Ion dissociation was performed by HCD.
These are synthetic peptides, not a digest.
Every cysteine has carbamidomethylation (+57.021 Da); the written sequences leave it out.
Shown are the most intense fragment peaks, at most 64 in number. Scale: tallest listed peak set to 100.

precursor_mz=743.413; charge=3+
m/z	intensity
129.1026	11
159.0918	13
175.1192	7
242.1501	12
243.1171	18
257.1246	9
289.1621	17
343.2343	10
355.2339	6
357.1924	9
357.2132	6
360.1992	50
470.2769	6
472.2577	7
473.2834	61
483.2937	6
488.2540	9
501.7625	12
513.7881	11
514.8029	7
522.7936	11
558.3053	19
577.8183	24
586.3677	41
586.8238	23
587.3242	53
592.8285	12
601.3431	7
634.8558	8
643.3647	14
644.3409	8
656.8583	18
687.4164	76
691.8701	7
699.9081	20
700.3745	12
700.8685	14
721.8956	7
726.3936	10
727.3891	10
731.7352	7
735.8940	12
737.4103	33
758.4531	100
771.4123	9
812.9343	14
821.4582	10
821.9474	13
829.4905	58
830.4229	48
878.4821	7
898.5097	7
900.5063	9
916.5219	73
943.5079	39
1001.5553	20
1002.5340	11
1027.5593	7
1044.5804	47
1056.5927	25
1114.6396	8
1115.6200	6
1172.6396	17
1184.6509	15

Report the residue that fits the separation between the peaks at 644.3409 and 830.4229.
The interval measures 186.0820 and matches tryptophan (W), residue mass 186.0793.

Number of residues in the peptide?
Residues: 20.

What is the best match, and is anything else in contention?
LDKMVGWLLQQSAATLLANR - confident

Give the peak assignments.
175.1192  y1
289.1621  y2
360.1992  y3
473.2834  y4
586.3677  y5
687.4164  y6
758.4531  y7
829.4905  y8
916.5219  y9
1044.5804  y10
522.7936  y10^2
1172.6396  y11
586.8238  y11^2
643.3647  y12^2
699.9081  y13^2
821.4582  y15^2
357.2132  b3
488.2540  b4
587.3242  b5
644.3409  b6
830.4229  b7
943.5079  b8
472.2577  b8^2
1056.5927  b9
1184.6509  b10
592.8285  b10^2
656.8583  b11^2
700.3745  b12^2
735.8940  b13^2
771.4123  b14^2
878.4821  b16^2
1027.5593  b19^2
898.5097  y9-H2O
513.7881  y10-H2O^2
577.8183  y11-H2O^2
634.8558  y12-NH3^2
812.9343  b15-H2O^2
737.4103  precursor-H2O^3
242.1501  int LQ
257.1246  int QQ
355.2339  int LLQ
357.1924  int GWL
470.2769  int GWLL
483.2937  int LLQQ
159.0918  immonium W

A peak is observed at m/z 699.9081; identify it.
m/z 699.9081 is due to y13^2, that is, the last 13 residues (LLQQSAATLLANR), charge 2+.

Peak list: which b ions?
b3, b4, b5, b6, b7, b8, b9, b10, b11, b12, b13, b14, b16 and b19.

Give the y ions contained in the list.
y1, y2, y3, y4, y5, y6, y7, y8, y9, y10, y11, y12, y13 and y15.